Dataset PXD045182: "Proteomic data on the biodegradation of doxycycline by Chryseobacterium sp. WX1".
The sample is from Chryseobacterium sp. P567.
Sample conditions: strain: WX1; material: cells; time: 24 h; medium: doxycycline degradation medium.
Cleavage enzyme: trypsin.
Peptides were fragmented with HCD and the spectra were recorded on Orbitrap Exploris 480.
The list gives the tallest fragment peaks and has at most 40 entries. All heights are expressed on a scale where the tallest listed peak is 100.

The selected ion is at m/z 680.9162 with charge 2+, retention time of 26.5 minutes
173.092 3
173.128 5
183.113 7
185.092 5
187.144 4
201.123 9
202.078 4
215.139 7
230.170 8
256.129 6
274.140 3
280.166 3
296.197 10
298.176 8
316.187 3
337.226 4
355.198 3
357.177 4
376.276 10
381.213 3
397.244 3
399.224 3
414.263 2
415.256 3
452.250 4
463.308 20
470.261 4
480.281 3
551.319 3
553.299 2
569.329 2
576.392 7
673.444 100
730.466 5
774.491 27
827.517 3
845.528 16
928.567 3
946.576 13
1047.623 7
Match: VTLTTATPLSK[TMT6plex] (confidence 0.99)
Molecular formula: C58[13C]4H110N13[15N]O19
Mass error: +0.2 ppm
Explained intensity: 87%
Source protein: ATP synthase subunit delta (atpH, A0A1Z3W0T4)
Precursor neutral mass: 1359.818 Da
Order not shown by the fragments: V1-T2
Marked peaks: 173.092 int. TA | 173.128 a2 | 183.113 b2-H2O | 187.144 int. TL-CO | 201.123 b2 | 215.139 int. TL | 230.170 cleaved tag | 256.129 int. TTA-H2O | 274.140 int. TTA | 280.166 int. PLS-H2O | 296.197 b3-H2O | 298.176 int. PLS | 316.187 int. TLT | 376.276 y1 | 397.244 b4-H2O | 399.224 int. TPLS | 414.263 y6-H2O++ | 415.256 b4 | 463.308 y2 | 569.329 b6-H2O | 576.392 y3 | 673.444 y4 | 774.491 y5 | 827.517 y6-H2O | 845.528 y6 | 928.567 y7-H2O | 946.576 y7 | 1047.623 y8